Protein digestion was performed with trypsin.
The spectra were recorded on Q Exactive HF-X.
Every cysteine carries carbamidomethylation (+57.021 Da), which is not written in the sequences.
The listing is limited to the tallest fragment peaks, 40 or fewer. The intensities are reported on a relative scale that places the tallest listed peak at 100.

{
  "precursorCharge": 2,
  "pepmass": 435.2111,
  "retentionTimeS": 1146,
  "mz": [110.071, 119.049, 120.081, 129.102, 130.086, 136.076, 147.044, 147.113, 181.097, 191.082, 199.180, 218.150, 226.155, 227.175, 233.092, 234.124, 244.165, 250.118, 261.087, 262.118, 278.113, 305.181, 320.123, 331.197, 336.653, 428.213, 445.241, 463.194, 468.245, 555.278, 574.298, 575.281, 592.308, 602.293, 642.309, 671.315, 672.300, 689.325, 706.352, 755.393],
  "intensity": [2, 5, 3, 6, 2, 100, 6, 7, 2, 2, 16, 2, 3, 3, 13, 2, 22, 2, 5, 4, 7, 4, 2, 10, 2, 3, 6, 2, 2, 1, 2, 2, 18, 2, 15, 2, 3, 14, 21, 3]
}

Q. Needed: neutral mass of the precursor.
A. 868.408 Da [(m/z − 1.00728) × 2].

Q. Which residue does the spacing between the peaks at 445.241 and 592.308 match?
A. The spacing comes out at 147.067. That corresponds to phenylalanine (F), residue mass 147.068.

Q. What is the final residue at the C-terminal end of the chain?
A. Residue: lysine (K).

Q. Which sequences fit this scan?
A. YNFNSPK
Assignment confidence: 99%

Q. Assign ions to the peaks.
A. Imm-F (120.081), y1-18 (129.102), y1-17 (130.086), Imm-Y (136.076), y1 (147.113), y2-18 (226.155), internal-NF-28 (234.124), y2 (244.165), a2 (250.118), b2-17 (261.087), internal-NF (262.118), b2 (278.113), y3 (331.197), y4-17 (428.213), y4 (445.241), internal-NFNS (463.194), y5-18 (574.298), y5-17 (575.281), y5 (592.308), y6-17 (689.325), y6 (706.352)

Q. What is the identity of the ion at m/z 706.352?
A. m/z 706.352 = y6; the last 6 residues (NFNSPK), charge 1+.

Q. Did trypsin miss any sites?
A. Count: 0.

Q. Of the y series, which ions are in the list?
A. y1, y2, y3, y4, y5 and y6.